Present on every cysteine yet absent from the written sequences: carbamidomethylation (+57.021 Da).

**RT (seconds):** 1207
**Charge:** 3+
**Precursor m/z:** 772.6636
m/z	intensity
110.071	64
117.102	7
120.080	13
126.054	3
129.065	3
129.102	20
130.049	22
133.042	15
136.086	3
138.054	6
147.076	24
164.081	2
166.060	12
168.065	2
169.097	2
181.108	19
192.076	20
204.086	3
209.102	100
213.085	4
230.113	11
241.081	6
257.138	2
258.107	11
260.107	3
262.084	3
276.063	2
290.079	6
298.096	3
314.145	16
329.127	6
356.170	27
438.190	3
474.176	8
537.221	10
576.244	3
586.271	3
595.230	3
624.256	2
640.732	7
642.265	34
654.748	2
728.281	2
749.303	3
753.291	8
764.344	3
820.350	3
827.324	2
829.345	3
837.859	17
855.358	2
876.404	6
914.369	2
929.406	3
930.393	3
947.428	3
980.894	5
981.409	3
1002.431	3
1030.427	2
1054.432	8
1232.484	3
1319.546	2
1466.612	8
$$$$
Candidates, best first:
  AHFFTQGSAHSDTTADPACHAS, probability 90%
Modifications: only the fixed ones
Formula: C97H138N30O35S
Protein match: Arylsulfatase A (ARSA, P15289)
Protein positions: 396-417
Measured neutral mass: 2314.969 Da
Marked peaks: 314.145 y3 +HAS | 474.176 y4 +C | 642.265 y6 +PA | 1030.427 y10 | 1232.484 y12 +SD | 980.894 y19(2+) | 1054.432 y20(2+) +F | 209.102 b2 +AH | 356.170 b3 +F | 876.404 b8 | 947.428 b9 +A | 586.271 b11(2+) +HS | 837.859 b16(2+) | 624.256 y6-H2O | 930.393 b9-NH3 | 829.345 b16-NH3(2+) | 181.108 a2 | 169.097 int(PA) | 213.085 int(DP) | 230.113 int(TQ) | 298.096 int(CH) | 329.127 int(PAC) | 537.221 int(PACHA) | 110.071 Imm-H | 120.080 Imm-F | 133.042 Imm-C(cam)

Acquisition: Sample origin: Homo sapiens. Tandem mass spectra were obtained by HCD.